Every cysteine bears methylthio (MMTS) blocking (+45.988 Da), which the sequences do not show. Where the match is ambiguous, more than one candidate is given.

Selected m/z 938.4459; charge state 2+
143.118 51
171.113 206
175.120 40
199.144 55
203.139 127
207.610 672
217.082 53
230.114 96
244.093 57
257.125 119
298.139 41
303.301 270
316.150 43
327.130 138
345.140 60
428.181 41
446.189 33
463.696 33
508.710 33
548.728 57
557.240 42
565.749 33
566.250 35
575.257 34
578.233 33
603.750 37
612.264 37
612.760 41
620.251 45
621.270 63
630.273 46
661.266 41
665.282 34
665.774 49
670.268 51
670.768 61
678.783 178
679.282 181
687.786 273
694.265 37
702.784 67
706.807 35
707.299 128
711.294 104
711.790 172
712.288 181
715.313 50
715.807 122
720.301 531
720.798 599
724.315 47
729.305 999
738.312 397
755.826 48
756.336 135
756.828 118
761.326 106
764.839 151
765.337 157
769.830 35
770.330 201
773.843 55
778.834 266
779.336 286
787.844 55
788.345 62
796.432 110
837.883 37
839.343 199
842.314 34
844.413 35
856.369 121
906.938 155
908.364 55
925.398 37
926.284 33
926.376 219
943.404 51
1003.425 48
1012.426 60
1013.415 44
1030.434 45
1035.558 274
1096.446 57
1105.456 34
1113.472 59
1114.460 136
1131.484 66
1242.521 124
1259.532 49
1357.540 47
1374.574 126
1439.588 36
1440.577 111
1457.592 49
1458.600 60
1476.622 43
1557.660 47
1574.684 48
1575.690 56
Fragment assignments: 143.12 internal VA-CO; 171.11 internal VA; 199.14 internal VV; 203.14 y2; 217.08 internal DT; 230.11 internal TQ; 244.09 internal QD; 257.13 b2; 298.14 internal DTV-H2O; 316.15 internal DTV; 327.13 internal TQD-H2O; 345.14 internal TQD; 446.19 internal TQDT; 463.70 b9-NH3²⁺; 557.24 b11-H2O²⁺; 566.25 b11²⁺; 578.23 b5-NH3; 621.27 b12-H2O²⁺; 630.27 b12²⁺; 678.78 b13-H2O²⁺; 679.28 b13-NH3²⁺; 687.79 b13²⁺; 729.31 b14-H2O²⁺; 738.31 b14²⁺; 778.83 b15-H2O²⁺; 779.34 b15-NH3²⁺; 787.84 b15²⁺; 788.35 b15²⁺ isotope; 839.34 b8-NH3; 856.37 b8; 925.40 b9-H2O; 926.38 b9-NH3; 943.40 b9; 1012.43 b10-H2O; 1013.42 b10-NH3; 1030.43 b10; 1113.47 b11-H2O; 1114.46 b11-NH3; 1131.48 b11; 1242.52 b12-NH3; 1259.53 b12; 1357.54 b13-NH3; 1374.57 b13; 1457.59 b14-H2O; 1458.60 b14-NH3; 1557.66 b15-NH3; 1574.68 b15; 1575.69 b15 isotope
ID: QQNSHGGFSSTQDTVVAL
Posterior probability: 0.99
Also possible: none close
Precursor error: +0.7 ppm
Bonds covered: 10 of 17
Measured neutral mass: 1874.877 Da
Order not shown by the fragments: N3-F8, A17-L18

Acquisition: Origin (species): Mus musculus. Sample conditions: strain: TSGFP trophoblast stem cell line; material: trophoblast stem cells; genotype: Tbl1x-3xFlag overexpression; treatment: PD0325901; dose: 3 µM; extract: anti-FLAG co-immunoprecipitation of nuclear extract, on-bead digest; method: Q Exactive HF. Protein digestion was performed with trypsin. These are HCD spectra.